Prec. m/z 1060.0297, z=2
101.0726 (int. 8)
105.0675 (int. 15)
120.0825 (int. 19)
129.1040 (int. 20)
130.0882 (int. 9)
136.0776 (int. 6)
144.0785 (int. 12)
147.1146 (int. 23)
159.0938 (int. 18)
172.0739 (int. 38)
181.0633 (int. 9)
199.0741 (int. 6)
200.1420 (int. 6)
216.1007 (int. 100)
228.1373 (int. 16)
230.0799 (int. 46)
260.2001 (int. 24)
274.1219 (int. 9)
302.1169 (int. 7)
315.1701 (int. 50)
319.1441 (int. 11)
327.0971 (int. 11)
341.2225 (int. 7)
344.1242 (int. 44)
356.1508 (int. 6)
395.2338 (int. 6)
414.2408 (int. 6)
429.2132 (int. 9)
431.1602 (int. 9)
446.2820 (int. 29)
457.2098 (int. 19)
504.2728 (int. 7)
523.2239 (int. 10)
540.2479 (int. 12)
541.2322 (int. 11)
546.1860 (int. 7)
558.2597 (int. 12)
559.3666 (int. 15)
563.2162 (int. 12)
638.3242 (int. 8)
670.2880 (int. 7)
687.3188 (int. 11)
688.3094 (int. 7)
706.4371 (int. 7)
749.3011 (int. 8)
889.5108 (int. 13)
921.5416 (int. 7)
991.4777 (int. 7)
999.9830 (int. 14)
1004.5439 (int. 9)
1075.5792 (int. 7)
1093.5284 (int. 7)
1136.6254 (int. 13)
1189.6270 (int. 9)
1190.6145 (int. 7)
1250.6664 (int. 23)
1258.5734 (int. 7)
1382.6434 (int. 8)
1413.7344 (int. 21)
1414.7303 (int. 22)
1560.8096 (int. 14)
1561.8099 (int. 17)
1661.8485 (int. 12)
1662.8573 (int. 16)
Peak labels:
- imm. Q, 101.0726
- imm. F, 120.0825
- y1-H2O, 129.1040
- y1-NH3, 130.0882
- imm. Y, 136.0776
- y1, 147.1146
- imm. W, 159.0938
- int. NL-CO, 200.1420
- int. SQ, 216.1007
- int. NL, 228.1373
- b2, 230.0799
- y2, 260.2001
- b3-NH3, 327.0971
- b3, 344.1242
- a4, 429.2132
- y3, 446.2820
- b4, 457.2098
- b5-H2O, 540.2479
- b5-NH3, 541.2322
- b5, 558.2597
- y4, 559.3666
- b6-H2O, 687.3188
- y5, 706.4371
- y9, 1136.6254
- y10, 1250.6664
- y11, 1413.7344
- y11 isotope, 1414.7303
- y12, 1560.8096
- y12 isotope, 1561.8099
- y13, 1661.8485
- y13 isotope, 1662.8573
Possible identities:
1) DNNLTFYNSQTNFLWIK picked at isotope +1 [very likely, 90%]
PTMs: none
Calculated mass: 2117.0218 Da
Explained intensity: 64%
Neutral mass: 2118.045 Da (M+1 peak)

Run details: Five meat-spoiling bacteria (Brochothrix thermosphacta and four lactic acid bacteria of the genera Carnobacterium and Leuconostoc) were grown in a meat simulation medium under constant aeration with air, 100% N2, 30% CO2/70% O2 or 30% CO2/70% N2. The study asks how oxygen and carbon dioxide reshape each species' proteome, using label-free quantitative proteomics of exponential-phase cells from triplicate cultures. Sample conditions: material: bacterial cells; medium: meat simulation medium; time: exponential growth phase. Peptides were generated by digestion with trypsin. Instrument: Q Exactive HF-X; fragmentation: HCD.